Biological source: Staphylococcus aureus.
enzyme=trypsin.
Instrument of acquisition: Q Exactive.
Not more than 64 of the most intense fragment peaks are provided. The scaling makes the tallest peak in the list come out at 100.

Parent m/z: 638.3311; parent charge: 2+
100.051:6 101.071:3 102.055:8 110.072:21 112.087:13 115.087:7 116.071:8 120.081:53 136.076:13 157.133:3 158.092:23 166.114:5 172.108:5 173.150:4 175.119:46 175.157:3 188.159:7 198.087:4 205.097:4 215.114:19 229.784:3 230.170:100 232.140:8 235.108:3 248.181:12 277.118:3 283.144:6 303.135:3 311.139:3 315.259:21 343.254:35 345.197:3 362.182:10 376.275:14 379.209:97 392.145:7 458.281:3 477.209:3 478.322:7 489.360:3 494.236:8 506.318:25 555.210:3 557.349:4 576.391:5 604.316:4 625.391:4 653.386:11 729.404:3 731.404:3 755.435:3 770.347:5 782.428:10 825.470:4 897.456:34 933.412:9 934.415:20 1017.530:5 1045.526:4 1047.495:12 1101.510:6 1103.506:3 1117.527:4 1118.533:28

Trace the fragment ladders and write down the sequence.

A neutral mass of 1274.648 Da follows from the precursor at m/z 638.3311 with charge 2+.

Series: y; read from: C-terminus; start: water plus a proton (19.018):
y1 175.119: +156.101 = R
y2 232.140: +57.021 = G
y3 379.209: +147.069 = F
y4 494.236: +115.027 = D
y6 770.347: +276.111 = a gap (could be E + F, in either order)
y7 933.412: +163.065 = Y
From the last y ion up to MH+: 342.24 = L/I with the terminal +229.16

b ladder (N-terminus first), start = proton (1.007):
b1 343.254: +342.247 = L/I with the terminal +229.16
b2 506.318: +163.064 = Y
b3 653.386: +147.068 = F
b4 782.428: +129.042 = E
b5 897.456: +115.028 = D
Going from the last b ion to the whole peptide (MH+ minus water): 360.19 = an unread stretch

The spectrum is assigned to [TMT6plex]-LYFEDFGR, calculated mass 1274.650 Da. Note that the steps do not separate L from I.

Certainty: 99%
Assigned peaks: 102.06 imm. E, 112.09 imm. R-17, 120.08 imm. F, 136.08 imm. Y, 158.09 y1-17, 175.12 y1, 205.10 internal FG, 215.11 y2-17, 230.17 cleaved tag, 232.14 y2, 277.12 internal FE, 283.14 internal YF-28, 303.14 y5-18^2, 311.14 internal YF, 315.26 a1, 343.25 b1, 362.18 y3-17, 379.21 y3, 392.15 internal FED, 477.21 y4-17, 478.32 a2, 494.24 y4, 506.32 b2, 555.21 internal YFED, 625.39 a3, 653.39 b3, 770.35 y6, 782.43 b4, 897.46 b5, 933.41 y7